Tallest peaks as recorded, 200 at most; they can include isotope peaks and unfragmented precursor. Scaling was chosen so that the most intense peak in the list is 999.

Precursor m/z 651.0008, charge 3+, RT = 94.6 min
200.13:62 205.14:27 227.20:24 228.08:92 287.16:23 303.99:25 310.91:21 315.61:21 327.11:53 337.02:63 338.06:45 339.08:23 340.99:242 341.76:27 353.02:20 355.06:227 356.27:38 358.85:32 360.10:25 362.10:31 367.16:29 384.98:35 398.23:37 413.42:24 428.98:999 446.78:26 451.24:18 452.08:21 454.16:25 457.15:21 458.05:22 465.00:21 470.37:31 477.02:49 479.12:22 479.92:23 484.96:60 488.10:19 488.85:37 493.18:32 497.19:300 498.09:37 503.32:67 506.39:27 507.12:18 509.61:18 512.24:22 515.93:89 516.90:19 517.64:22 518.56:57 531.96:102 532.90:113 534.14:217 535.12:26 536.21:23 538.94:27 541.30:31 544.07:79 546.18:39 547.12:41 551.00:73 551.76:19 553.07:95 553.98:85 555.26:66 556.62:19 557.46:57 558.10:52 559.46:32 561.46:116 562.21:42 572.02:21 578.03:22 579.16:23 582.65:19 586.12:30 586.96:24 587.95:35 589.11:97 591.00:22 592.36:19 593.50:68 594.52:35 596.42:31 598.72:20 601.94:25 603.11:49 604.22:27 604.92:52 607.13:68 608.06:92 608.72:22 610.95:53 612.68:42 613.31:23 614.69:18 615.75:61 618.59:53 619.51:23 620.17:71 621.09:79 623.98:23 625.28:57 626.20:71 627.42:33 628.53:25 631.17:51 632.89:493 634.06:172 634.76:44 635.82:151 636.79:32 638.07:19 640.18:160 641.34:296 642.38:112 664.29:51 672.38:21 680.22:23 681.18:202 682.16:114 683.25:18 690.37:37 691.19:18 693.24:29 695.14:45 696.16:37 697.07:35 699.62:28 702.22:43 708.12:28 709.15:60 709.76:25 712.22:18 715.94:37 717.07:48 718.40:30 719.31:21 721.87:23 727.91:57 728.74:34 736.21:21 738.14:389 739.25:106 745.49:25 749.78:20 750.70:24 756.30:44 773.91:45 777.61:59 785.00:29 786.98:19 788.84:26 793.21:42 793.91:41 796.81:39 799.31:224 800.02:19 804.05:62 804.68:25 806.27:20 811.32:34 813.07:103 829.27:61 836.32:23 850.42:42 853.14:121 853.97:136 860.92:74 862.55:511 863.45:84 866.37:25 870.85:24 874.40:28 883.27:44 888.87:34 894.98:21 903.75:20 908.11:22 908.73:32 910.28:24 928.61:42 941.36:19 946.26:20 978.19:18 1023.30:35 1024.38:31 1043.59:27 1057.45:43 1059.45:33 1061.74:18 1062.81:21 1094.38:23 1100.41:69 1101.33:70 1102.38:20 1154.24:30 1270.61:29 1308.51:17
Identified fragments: 362.10 y3; 534.14 y5; 681.18 y6; 340.99 y6²⁺; 738.14 y7; 561.46 y11²⁺; 813.07 y17²⁺; 862.55 y18²⁺; 228.08 b2; 327.11 b3; 497.19 b5; 625.28 b7; 829.27 b9; 1100.41 b12; 1270.61 b14; 498.09 b5 iso1; 535.12 y5 iso1; 682.16 y6 iso1; 739.25 y7 iso1
Best match: NIVAVGAGFVDGLGFGDNTK, 0.99
Modified residues: none
Calculated mass: 1949.9847 Da
Precursor mass error: -2.1 ppm
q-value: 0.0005
Residues the ladder does not order: N1-I2, A4-V5, G6-A7, G8-F9, V10-G12, G16-D17, N18-K20

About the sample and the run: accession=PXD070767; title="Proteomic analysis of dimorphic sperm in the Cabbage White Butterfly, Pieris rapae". The specimen is from Pieris rapae rapae. Sperm from ejaculatory duct separated by panning in PBS with protease inhibitor, pelleted; tryptic peptides on 50 cm PepMap C18, 240 min gradient, Orbitrap Fusion Lumos DDA positive mode, CID MS2; label-free quantification in Proteome Discoverer 2.4. Conditions of this sample: health: wild-caught adult male. Digested with trypsin. The peptide ions were fragmented by CID; the mass spectrometer was Orbitrap Fusion Lumos. MS2 resolution: low (0.5 m/z tolerance).